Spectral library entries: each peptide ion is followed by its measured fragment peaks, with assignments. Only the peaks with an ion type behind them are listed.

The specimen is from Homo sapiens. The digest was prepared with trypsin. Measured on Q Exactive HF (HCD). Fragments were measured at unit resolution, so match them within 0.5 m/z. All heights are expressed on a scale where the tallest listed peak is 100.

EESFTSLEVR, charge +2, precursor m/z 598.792
120.2 25 F immonium
175.1 45 y1+
231.2 43 a2+
241.1 23 b2-H2O+
257.1 12 y2-NH3+
259.1 25 b2+
274.2 41 y2+
328.1 20 b3-H2O+
403.3 16 y3+
516.3 24 y4+
603.3 70 y5+
704.4 100 y6+
705.3 18 y6+ isotope
851.5 31 y7+
938.5 75 y8+
939.5 16 y8+ isotope
Confidence in the match: firm

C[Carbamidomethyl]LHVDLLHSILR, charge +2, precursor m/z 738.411
175.2 31 y1+
246.1 54 a2+
288.1 16 y2+
393.2 20 b3-H2O+
401.2 13 y3+
411.2 77 b3+
412.2 16 b3+ isotope
488.3 22 y4+
510.2 10 b4+
602.0 45 y10++
608.3 11 y5-NH3+ or b5-NH3+
625.3 48 b5+ or y5+
851.5 56 y7+
852.5 22 y7+ isotope
966.6 100 y8+
967.6 61 y8+ isotope
1065.6 76 y9+
1066.6 48 y9+ isotope
1202.6 31 y10+
1203.7 26 y10+ isotope
Confidence in the match: firm

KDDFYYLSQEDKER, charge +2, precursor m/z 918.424
136.0 13 Y immonium
175.2 44 y1+
226.3 14 b2-H2O+
244.2 27 b2+
342.2 15 b3-NH3+
359.3 17 b3+
432.3 57 y3+
446.3 19 y7++
547.3 22 y4+
575.3 14 y9-H2O++
641.3 25 a5+
676.4 12 y5+
804.5 20 y6+
874.4 17 y7-NH3+
891.4 72 y7+
909.6 17 p-H2O++
1004.5 49 y8+
1167.5 100 y9+
1330.7 56 y10+
Confidence in the match: firm

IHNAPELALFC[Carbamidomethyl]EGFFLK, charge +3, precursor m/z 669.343
147.2 55 y1+
233.1 100 b2-H2O+
251.1 64 b2+
365.2 61 b3+
407.2 68 y3+
424.1 52 b8++
436.2 78 b4+
611.3 47 y5+
662.3 82 b6+
775.4 60 b7+
846.4 100 b8+
900.4 81 y7+
1047.5 66 y8+
Confidence in the match: firm